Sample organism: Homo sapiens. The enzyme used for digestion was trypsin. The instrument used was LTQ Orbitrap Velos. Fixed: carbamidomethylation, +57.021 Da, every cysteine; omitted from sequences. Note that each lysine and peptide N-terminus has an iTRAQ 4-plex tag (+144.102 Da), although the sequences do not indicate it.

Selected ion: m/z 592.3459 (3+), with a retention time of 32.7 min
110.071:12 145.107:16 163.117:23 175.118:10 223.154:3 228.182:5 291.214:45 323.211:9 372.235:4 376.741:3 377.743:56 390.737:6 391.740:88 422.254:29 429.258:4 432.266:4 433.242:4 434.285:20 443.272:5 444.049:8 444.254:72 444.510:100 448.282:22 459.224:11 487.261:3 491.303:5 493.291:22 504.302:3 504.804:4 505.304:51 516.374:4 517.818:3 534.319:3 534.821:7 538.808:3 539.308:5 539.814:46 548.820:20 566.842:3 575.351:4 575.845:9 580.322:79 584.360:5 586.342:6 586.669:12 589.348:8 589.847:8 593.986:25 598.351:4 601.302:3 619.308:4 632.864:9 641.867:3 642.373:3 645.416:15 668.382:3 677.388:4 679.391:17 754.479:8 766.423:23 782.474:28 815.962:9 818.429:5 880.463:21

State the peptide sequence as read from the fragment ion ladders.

The precursor m/z of 592.3459 at charge 3+ translates to a neutral mass of 1774.016 Da.

The y series is read from the C-terminus and starts from water plus a proton (19.018):
y1 291.214: +272.196 = K(+144.10)
y2 422.254: +131.040 = M
y3 493.291: +71.037 = A
y4 580.322: +87.031 = S
y5 679.391: +99.069 = V
y6 766.423: +87.032 = S
y7 880.463: +114.040 = N
Gap from the last y ion to MH+: 894.56 = an unread stretch

We read the b series from the N-terminus, starting from a proton (1.007):
b2 516.374: +515.367 = perhaps K(+144.10) + V, after taking off the terminal +144.10 (order unknown)
b3 645.416: +129.042 = E
b4 782.474: +137.058 = H

Given the precursor mass, the b ion at 782.474 and the y ion at 880.463 break bonds that are 113.09 apart: L/I

Result: [gap 515.367]EHLNSVSAMK, incomplete where a mass is shown. I and L are not distinguished.

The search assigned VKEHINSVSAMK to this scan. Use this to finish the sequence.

(itraq4)-VK(itraq4) weighs 515.368, for the gap of 515.367.
Total: 1774.014 Da calculated, 1774.016 Da from the precursor.

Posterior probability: 0.99
Labelled peaks: 110.071 = immonium H | 145.107 = whole tag | 291.214 = y1 | 323.211 = b3^2 | 391.740 = b4^2 | 422.254 = y2 | 448.282 = b5^2 | 493.291 = y3 | 505.304 = b6^2 | 516.374 = b2 | 539.308 = int. KEH | 539.814 = b7-H2O^2 | 548.820 = b7^2 | 580.322 = y4 | 586.342 = precursor-H2O^3 | 586.669 = precursor-NH3^3 | 589.348 = b8-H2O^2 | 589.847 = b8-H2O^2 M+1 | 598.351 = b8^2 | 632.864 = b9-H2O^2 | 641.867 = b9^2 | 642.373 = b9^2 M+1 | 645.416 = b3 | 668.382 = b10-H2O^2 | 677.388 = b10^2 | 679.391 = y5 | 754.479 = a4 | 766.423 = y6 | 782.474 = b4 | 880.463 = y7